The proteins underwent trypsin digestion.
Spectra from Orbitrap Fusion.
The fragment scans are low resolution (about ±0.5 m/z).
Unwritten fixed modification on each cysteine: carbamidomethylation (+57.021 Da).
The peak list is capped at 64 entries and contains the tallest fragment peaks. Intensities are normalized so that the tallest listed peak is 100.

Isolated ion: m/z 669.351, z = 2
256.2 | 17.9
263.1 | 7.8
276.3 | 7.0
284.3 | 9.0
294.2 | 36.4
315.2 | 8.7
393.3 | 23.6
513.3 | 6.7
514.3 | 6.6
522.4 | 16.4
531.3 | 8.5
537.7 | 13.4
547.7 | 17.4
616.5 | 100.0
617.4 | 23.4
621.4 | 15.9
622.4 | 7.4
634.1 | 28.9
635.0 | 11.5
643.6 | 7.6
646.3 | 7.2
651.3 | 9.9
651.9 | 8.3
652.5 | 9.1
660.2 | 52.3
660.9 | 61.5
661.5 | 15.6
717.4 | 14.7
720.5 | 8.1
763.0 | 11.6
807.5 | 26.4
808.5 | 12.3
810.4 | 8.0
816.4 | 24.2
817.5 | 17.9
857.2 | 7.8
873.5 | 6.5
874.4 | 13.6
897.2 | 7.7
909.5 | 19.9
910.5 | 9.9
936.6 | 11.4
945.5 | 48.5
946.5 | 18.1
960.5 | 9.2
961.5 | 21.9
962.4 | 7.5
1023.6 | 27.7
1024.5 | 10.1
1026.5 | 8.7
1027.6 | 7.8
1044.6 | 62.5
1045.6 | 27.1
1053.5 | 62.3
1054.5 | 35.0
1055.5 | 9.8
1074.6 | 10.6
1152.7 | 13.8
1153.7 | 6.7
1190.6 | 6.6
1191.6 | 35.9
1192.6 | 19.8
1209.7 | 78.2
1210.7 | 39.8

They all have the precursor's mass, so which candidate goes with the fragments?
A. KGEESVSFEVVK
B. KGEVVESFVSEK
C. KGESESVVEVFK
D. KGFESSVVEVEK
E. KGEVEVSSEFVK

Choose C, KGESESVVEVFK.

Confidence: 99%
Peak identities: y2 at 294.2, y3 at 393.3, y4 at 522.4, y5 at 621.4, y6 at 720.5, y7 at 807.5, y8 at 936.6, y9 at 1023.6, y10 at 1152.7, y11 at 1209.7, b3 at 315.2, b5 at 531.3, b7 at 717.4, b8 at 816.4, b9 at 945.5, b10 at 1044.6, b11 at 1191.6, y2-H2O at 276.3, b5-H2O at 513.3, b10-H2O at 1026.5, precursor-H2O 2+ at 660.2, y5 iso1 at 622.4, y7 iso1 at 808.5, b9 iso1 at 946.5, y9 iso1 at 1024.5, b10 iso1 at 1045.6, y10 iso1 at 1153.7, y11 iso1 at 1210.7